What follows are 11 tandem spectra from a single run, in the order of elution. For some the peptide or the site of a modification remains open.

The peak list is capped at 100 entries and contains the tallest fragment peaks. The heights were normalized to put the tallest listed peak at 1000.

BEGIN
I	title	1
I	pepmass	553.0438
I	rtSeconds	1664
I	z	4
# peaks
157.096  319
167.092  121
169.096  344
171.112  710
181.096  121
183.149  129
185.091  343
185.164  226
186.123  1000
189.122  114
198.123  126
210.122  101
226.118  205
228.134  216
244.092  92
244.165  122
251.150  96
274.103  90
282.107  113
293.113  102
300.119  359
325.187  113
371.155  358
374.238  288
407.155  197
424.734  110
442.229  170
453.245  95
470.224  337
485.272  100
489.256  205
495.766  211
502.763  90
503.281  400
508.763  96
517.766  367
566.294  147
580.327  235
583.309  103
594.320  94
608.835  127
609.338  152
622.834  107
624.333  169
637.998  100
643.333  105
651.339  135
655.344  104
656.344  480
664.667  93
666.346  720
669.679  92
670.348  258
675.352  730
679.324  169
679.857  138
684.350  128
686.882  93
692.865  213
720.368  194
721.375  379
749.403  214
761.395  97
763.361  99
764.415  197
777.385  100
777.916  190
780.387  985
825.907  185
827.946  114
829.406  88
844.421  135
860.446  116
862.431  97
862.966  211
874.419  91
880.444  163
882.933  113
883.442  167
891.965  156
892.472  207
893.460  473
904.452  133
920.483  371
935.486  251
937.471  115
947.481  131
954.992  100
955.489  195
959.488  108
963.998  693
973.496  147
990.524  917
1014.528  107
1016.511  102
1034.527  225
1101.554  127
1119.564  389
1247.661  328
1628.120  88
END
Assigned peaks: int(PS-CO) 157.10 | b2-NH3+ 169.10 | int(AV) 171.11 | int(PS) 185.09 | b2+ 186.12 | int(LN) 228.13 | int(EN) 244.09 | int(SDA) 274.10 | int(PSD-H2O) 282.11 | int(YE) 293.11 | int(PSD) 300.12 | int(PLN) 325.19 | int(PSDA) 371.16 | y3+ 374.24 | int(NYE) 407.16 | int(PSDAV) 470.22 | y4-H2O+ 485.27 | y8++ 495.77 | y4+ 503.28 | int(PSDAVL) 583.31 | y10++ 624.33 | b7+ 655.34 | y5+ 666.35 | y17+++ 675.35 | y11++ 721.38 | y6-NH3+ 763.36 | y12++ 777.92 | y6+ 780.39 | y14++ 862.97 | y15++ 920.48 | y16-H2O++ 954.99 | y16-NH3++ 955.49 | y16++ 964.00 | y8-NH3+ 973.50 | y8+ 990.52 | y9-H2O+ 1101.55 | y9+ 1119.56 | y10+ 1247.66
Best candidate: GKPSDAVLH(+57.02)KEPLNYENIK [likely, 70%]; other [long shot, 30%]

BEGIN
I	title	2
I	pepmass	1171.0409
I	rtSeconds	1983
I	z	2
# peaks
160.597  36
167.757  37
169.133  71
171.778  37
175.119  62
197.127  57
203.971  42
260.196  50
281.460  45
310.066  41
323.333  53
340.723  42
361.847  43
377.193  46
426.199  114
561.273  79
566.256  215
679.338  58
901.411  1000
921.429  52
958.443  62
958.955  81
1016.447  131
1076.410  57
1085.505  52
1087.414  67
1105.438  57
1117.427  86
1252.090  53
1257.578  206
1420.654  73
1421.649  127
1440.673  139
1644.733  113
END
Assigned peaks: a2+ 169.13 | y1+ 175.12 | b2+ 197.13 | b4+ 426.20 | y6+ 561.27 | b6-H2O+ 566.26 | b7-H2O+ 679.34 | y9+ 901.41 | b9+ 921.43 | y19++ 958.44 | y10+ 1016.45 | y13+ 1257.58 | y14+ 1420.65 | b14+ 1440.67 | y16+ 1644.73
Best candidate: (+26.02)-AVNDGTISHYGAIDPNEGGNTGR [long shot, 35%]; other [likely, 65%]

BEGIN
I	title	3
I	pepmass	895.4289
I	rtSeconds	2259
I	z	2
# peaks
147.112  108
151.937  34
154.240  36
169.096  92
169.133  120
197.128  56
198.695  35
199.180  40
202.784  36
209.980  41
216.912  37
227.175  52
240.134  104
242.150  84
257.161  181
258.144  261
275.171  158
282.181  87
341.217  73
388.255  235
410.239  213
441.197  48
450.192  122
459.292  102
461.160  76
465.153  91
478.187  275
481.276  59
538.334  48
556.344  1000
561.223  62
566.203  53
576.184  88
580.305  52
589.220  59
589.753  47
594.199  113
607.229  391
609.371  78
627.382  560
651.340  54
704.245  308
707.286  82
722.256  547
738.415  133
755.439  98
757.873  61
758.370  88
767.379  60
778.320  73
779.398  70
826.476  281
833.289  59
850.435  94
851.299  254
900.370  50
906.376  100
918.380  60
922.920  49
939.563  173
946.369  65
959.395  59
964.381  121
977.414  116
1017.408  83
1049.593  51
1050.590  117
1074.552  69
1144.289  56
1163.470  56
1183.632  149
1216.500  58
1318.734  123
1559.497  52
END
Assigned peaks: y1+ 147.11 | int(AP) 169.10 | int(PV-CO) 169.13 | int(PV) 197.13 | int(APA) 240.13 | int(LQ) 242.15 | y2-H2O+ 257.16 | y2-NH3+ 258.14 | y2+ 275.17 | int(PAL) 282.18 | y3+ 388.26 | int(PALQ) 410.24 | int(PVED) 441.20 | a5+ 450.19 | y4+ 459.29 | b5+ 478.19 | y5+ 556.34 | b6-H2O+ 589.22 | b6+ 607.23 | y6+ 627.38 | b7-H2O+ 704.25 | b7+ 722.26 | y7-NH3+ 738.42 | y7+ 755.44 | y8+ 826.48 | b8-H2O+ 833.29 | b8+ 851.30 | y9+ 939.56 | b9-H2O+ 946.37 | b9+ 964.38 | b10-H2O+ 1017.41 | y10-H2O+ 1050.59 | b11+ 1163.47 | y11+ 1183.63 | b12-H2O+ 1216.50
Best candidate: AGEPVEDELAQAPALQK + an aluminium ion in place of three protons (+23.958 Da) (site open) [very likely, 90%]
Species: Flavobacterium johnsoniae

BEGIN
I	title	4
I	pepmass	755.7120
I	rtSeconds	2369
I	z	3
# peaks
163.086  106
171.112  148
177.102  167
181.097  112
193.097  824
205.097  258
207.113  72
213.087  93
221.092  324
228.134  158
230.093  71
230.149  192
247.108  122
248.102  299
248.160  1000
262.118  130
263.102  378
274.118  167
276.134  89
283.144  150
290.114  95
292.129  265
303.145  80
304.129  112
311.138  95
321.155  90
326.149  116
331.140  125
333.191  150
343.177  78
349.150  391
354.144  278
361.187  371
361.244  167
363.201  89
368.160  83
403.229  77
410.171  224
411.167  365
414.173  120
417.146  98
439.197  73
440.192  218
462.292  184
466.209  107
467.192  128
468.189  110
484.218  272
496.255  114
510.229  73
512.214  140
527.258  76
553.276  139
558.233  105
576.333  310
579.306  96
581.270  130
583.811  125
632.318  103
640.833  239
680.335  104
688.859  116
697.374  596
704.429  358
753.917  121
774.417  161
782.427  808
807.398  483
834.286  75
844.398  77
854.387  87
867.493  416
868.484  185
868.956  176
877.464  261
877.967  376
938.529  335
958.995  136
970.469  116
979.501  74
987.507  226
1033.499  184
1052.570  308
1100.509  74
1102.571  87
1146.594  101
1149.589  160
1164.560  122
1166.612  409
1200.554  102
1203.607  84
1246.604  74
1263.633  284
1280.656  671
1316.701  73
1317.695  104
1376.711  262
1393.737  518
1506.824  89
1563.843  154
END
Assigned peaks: int(GI) 171.11 | int(GF-CO) 177.10 | int(GY-CO) 193.10 | int(GF) 205.10 | int(GY) 221.09 | int(LN) 228.13 | y2-H2O+ 230.15 | int(W(+3.99)G) 248.10 | y2+ 248.16 | int(GFG) 262.12 | b3-H2O+ 274.12 | b3+ 292.13 | a4+ 321.16 | int(YW(+3.99)-CO) 326.15 | b4-H2O+ 331.14 | b4+ 349.15 | int(YW(+3.99)) 354.14 | int(W(+3.99)GI) 361.19 | y3+ 361.24 | int(AYK) 363.20 | int(FGY) 368.16 | int(GYW(+3.99)) 411.17 | int(NNNA) 414.17 | y4+ 462.29 | int(GYW(+3.99)G) 468.19 | a5+ 484.22 | b5+ 512.21 | int(FGYW(+3.99)) 558.23 | y5+ 576.33 | y10++ 583.81 | y11-NH3++ 632.32 | y11++ 640.83 | y12-NH3++ 688.86 | y12++ 697.37 | y6+ 704.43 | y13++ 753.92 | y14++ 782.43 | b8-H2O+ 854.39 | y7+ 867.49 | y15-NH3++ 868.96 | y15++ 877.46 | y15++ isotope 877.97 | y8+ 938.53 | y16++ 959.00 | y17++ 987.51 | y9+ 1052.57 | y10-NH3+ 1149.59 | y10+ 1166.61 | y11-NH3+ 1263.63 | y11+ 1280.66 | y12-NH3+ 1376.71 | y12+ 1393.74 | y13+ 1506.82 | y14+ 1563.84
Best candidate: SGFGYW(+3.99)GILNNNAYKNTITK [very likely, 90%]
PTMs: oxidation to kynurenine on W6
Precursor mass error: -3.7 ppm
Species: Flavobacterium johnsoniae

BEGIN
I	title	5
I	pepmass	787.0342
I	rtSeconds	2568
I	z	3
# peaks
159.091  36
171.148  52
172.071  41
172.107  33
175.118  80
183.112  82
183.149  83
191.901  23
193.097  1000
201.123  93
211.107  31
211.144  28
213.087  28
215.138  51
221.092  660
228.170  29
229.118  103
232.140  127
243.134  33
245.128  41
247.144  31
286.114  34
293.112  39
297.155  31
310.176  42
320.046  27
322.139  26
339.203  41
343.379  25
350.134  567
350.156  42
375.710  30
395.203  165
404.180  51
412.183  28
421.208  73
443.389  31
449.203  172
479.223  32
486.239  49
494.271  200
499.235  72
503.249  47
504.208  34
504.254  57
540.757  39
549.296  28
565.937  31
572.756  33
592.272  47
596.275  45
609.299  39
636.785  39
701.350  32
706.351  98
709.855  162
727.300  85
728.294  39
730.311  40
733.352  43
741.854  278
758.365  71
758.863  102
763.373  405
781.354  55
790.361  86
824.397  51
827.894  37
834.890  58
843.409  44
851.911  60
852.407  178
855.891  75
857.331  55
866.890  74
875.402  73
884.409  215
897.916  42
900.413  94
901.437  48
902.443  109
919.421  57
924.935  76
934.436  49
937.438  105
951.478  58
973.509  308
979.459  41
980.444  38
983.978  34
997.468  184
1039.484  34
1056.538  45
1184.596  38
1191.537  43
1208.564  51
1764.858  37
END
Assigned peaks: int(GN) 172.07 | y1+ 175.12 | int(PI-CO) 183.15 | a2+ 193.10 | int(EV-CO) 201.12 | int(EV-H2O) 211.11 | int(PI) 211.14 | b2+ 221.09 | int(EV) 229.12 | y2+ 232.14 | int(YE) 293.11 | a3+ 322.14 | int(PIQ) 339.20 | b3+ 350.13 | y3+ 395.20 | a4+ 421.21 | b4+ 449.20 | int(PIQM(+15.99)) 486.24 | y4+ 494.27 | y9++ 499.24 | y10-CH4SO++ 540.76 | y10++ 572.76 | y11++ 636.79 | y13-CH4SO++ 709.86 | y6+ 730.31 | y13++ 741.85 | parent-NH3+++ 781.35 | y14-NH3++ 790.36 | y8+ 900.41 | y9-H2O+ 979.46 | y9-NH3+ 980.44 | y9+ 997.47 | y11-CH4SO+ 1208.56
Best candidate: GYEVVGTGNPIQM(+15.99)PIGPDVYGR, carrying an aluminium ion in place of three protons (+23.958 Da) at an undetermined site [very likely, 90%]
Species: Flavobacterium johnsoniae

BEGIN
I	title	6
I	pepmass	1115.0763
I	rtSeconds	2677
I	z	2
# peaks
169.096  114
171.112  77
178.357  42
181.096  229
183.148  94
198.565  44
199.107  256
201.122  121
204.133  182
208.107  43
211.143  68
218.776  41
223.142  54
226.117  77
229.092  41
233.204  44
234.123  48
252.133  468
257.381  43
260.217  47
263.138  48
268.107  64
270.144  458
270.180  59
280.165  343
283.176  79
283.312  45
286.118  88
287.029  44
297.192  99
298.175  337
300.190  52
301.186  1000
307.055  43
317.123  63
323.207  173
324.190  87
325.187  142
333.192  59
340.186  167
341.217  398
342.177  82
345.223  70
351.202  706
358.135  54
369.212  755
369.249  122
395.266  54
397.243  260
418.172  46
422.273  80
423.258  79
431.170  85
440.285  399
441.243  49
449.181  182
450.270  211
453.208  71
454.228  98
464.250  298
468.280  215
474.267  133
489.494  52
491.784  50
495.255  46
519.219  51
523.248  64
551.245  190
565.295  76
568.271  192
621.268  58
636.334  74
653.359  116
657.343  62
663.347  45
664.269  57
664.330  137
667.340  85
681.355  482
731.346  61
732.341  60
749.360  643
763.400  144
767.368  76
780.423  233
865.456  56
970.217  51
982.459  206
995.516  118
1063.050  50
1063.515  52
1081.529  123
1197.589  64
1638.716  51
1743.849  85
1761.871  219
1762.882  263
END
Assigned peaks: b2+ 169.10 | int(PT-CO) 171.11 | int(PT-H2O) 181.10 | int(PL-CO) 183.15 | int(PT) 199.11 | int(TV) 201.12 | y2+ 204.13 | int(PL) 211.14 | int(NN) 229.09 | b3-H2O+ 252.13 | b3+ 270.14 | int(PTV-H2O) 280.17 | y3-H2O+ 283.18 | int(PTV) 298.18 | int(TVV) 300.19 | y3+ 301.19 | int(NW(+15.99)) 317.12 | int(PLE) 340.19 | a4+ 341.22 | int(NNI) 342.18 | b4-H2O+ 351.20 | int(ENN) 358.14 | b4+ 369.21 | int(PTVV) 397.24 | int(TNW(+15.99)) 418.17 | a5+ 440.29 | int(NNIV) 441.24 | b5-H2O+ 450.27 | int(PLEN) 454.23 | y4+ 464.25 | b5+ 468.28 | int(TNW(+15.99)T) 519.22 | y5+ 565.30 | int(PLENN) 568.27 | int(PLENNI) 681.36 | y6-H2O+ 749.36 | y6+ 767.37 | y8+ 982.46 | y9-H2O+ 1063.52 | y9+ 1081.53 | y15-H2O+ 1743.85 | y15+ 1761.87 | y15+ isotope 1762.88
Best candidate: APTVVPLENNIVTNW(+15.99)TYPGK [likely, 75%]; other [long shot, 25%]

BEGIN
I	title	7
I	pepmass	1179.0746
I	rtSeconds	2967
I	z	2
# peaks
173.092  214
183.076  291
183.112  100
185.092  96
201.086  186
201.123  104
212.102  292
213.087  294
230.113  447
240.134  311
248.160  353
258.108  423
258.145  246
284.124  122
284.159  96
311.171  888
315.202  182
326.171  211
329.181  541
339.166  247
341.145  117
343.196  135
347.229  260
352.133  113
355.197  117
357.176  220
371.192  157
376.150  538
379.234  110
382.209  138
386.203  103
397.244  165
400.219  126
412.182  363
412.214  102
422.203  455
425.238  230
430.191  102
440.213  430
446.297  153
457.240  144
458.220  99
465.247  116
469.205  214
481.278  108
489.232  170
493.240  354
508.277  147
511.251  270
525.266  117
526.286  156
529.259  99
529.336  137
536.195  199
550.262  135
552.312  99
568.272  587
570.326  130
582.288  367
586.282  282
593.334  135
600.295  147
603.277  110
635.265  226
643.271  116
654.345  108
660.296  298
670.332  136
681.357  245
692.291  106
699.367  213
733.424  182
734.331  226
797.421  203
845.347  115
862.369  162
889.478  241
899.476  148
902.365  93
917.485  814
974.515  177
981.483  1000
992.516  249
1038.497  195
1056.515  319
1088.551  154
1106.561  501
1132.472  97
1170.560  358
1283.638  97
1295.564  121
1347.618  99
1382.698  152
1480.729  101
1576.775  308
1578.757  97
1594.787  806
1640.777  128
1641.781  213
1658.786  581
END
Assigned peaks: a2+ 173.09 | b2-H2O+ 183.08 | b2+ 201.09 | a3+ 230.11 | int(GVT-H2O) 240.13 | y2+ 248.16 | b3+ 258.11 | int(GVT) 258.15 | int(LPD) 326.17 | a4+ 329.18 | b4-H2O+ 339.17 | int(TAGL) 343.20 | y3+ 347.23 | int(GFM(+15.99)) 352.13 | b4+ 357.18 | int(PDY) 376.15 | b5-H2O+ 440.21 | y4+ 446.30 | b5+ 458.22 | int(LPDY) 489.23 | b6-H2O+ 511.25 | b6+ 529.26 | y5-CH4SO+ 529.34 | b7-H2O+ 568.27 | b7+ 586.28 | y5+ 593.33 | int(PDYIN) 603.28 | int(PDYING) 660.30 | b8-H2O+ 681.36 | b8+ 699.37 | y7-CH4SO+ 733.42 | y7+ 797.42 | y8-H2O+ 981.48 | y9-CH4SO+ 992.52 | y9-H2O+ 1038.50 | y9+ 1056.52 | y10-CH4SO+ 1106.56 | y10+ 1170.56 | y11+ 1283.64 | y12-CH4SO+ 1382.70 | y14-CH4SO+ 1594.79 | y14-H2O+ 1640.78 | y14-H2O+ isotope 1641.78 | y14+ 1658.79
Best candidate: EAGVTAGLPDYINGW(+15.99)GFM(+15.99)VVTK [likely, 75%]; other [long shot, 25%]

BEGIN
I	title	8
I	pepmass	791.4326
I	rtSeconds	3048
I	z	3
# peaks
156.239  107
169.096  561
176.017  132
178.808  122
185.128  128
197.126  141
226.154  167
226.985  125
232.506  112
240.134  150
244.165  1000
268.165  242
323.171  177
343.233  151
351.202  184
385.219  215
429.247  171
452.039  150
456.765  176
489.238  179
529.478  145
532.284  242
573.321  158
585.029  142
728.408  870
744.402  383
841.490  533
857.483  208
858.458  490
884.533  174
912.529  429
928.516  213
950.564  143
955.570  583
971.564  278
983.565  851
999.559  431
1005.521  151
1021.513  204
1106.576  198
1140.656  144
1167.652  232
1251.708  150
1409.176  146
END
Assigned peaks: int(LA) 185.13 | int(PV) 197.13 | y2-H2O+ 226.15 | y2+ 244.17 | y3+ 343.23 | b3+ 385.22 | b8++ 456.77 | b4+ 532.28 | y5+ 573.32 | b6+ 728.41 | b7+ 841.49 | y8+ 858.46 | a8+ 884.53 | b8+ 912.53 | a9+ 955.57 | b9+ 983.57 | y9+ 1005.52 | y10+ 1106.58 | b11+ 1167.65
Best candidate: RLDFPVLAAP(+15.99)AVTFGDITEVPK [likely, 65%]; RLDFP(+15.99)VLAAPAVTFGDITEVPK [long shot, 5%]; other [long shot, 30%]
The peaks do not settle the modification site.

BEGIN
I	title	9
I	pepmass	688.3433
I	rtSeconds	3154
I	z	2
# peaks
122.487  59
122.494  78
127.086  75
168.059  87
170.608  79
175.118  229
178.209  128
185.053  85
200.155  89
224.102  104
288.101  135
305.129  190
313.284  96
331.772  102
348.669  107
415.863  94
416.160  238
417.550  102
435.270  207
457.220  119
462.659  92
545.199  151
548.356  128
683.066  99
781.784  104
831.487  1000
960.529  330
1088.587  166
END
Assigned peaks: y1+ 175.12 | b2-CH4SO+ 224.10 | b2+ 288.10 | b3+ 416.16 | y3+ 435.27 | b4+ 545.20 | y4+ 548.36 | y6+ 831.49 | y7+ 960.53 | y8+ 1088.59
Best candidate: (+26.02)-M(+15.99)NQEPWLFLR [very likely, 85%]; other [long shot, 15%]
PTMs: an acetaldehyde adduct on the N-terminus and oxidation on M1
Precursor mass error: -2.5 ppm
Species: Flavobacterium johnsoniae

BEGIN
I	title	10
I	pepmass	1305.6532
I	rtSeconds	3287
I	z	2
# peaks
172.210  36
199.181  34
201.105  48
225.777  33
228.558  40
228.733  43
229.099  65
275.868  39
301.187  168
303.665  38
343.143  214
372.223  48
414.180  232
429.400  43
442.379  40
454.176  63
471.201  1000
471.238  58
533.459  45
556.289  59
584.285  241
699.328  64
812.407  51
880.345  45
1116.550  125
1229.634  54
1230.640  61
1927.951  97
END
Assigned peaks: a2+ 201.11 | b2+ 229.10 | y3+ 301.19 | b3+ 343.14 | y4+ 372.22 | b4+ 414.18 | b5-NH3+ 454.18 | b5+ 471.20 | a6+ 556.29 | b6+ 584.29 | y11+ 1116.55 | y12+ 1229.63 | y12+ isotope 1230.64 | y19+ 1927.95
Best candidate: (+26.02)-MANAGLVPSDVTQAIAEQSLESAPGK [toss-up, 40%]; other [toss-up, 60%]

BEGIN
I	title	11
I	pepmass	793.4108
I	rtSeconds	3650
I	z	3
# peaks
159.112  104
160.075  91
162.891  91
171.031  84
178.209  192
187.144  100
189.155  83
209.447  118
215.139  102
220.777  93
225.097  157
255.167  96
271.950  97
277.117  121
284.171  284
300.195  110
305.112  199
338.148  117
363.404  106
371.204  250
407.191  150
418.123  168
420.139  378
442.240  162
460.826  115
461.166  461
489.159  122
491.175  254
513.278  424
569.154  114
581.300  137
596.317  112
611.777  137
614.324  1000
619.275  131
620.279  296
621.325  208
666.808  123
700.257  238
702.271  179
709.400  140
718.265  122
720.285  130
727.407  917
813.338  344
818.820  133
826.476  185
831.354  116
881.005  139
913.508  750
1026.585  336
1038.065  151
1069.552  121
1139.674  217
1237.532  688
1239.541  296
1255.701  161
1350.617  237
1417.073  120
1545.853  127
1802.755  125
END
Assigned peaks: int(TI-CO) 187.14 | int(TI) 215.14 | int(SH) 225.10 | a2+ 277.12 | y2+ 284.17 | b2+ 305.11 | y3+ 371.20 | int(YKD) 407.19 | b3+ 420.14 | y4+ 442.24 | b4+ 491.18 | y5+ 513.28 | y6-H2O+ 596.32 | y6+ 614.32 | b10++ 620.28 | b6-H2O+ 702.27 | y7-H2O+ 709.40 | b6+ 720.29 | y7+ 727.41 | y8+ 826.48 | y9+ 913.51 | y10+ 1026.59 | y11+ 1139.67 | b10+ 1239.54 | y14+ 1545.85
Best candidate: (+26.02)-YDDAQTIYKDLLSVLTAASHK [very likely, 90%]
PTMs: an acetaldehyde adduct on the N-terminus
Precursor mass error: -2.5 ppm
Species: Flavobacterium johnsoniae

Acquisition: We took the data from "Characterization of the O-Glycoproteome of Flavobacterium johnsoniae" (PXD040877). Species: Flavobacterium johnsoniae UW101. The sample: strain: UW101; extract: SDS-PAGE gel bands, trypsin digest. Proteins were proteolysed with trypsin. Measured on Orbitrap Fusion Lumos.